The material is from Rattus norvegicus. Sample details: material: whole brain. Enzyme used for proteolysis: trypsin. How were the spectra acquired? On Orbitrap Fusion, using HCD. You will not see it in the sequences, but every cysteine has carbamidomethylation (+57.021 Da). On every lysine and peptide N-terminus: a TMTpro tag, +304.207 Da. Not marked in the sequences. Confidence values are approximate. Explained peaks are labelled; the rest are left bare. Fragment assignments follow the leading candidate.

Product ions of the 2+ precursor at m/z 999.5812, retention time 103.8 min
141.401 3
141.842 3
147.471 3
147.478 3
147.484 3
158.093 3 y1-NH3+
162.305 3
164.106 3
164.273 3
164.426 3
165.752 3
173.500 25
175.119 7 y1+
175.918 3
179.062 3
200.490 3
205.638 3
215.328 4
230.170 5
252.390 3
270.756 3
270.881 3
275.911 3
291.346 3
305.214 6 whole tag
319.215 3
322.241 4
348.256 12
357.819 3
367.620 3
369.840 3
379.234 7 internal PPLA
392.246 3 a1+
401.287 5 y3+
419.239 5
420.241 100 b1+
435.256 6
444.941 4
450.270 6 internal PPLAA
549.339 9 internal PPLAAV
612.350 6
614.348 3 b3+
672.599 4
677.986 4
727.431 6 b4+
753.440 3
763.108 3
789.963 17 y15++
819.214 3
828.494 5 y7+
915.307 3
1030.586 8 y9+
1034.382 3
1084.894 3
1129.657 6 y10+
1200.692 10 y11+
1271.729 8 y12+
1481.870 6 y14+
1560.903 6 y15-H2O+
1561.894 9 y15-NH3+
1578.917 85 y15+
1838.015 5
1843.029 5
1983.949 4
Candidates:
* DPPLAAVTTAVQELLR (0.99)
Mods: only the fixed ones | Elemental formula: C83[13C]7H153N21[15N]2O27 | Calculated monoisotopic mass: 1997.1482 Da | Precursor mass error: -0.2 ppm | Share of listed intensity explained: 64% | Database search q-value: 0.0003 | Stretches of unproven order: A10-E13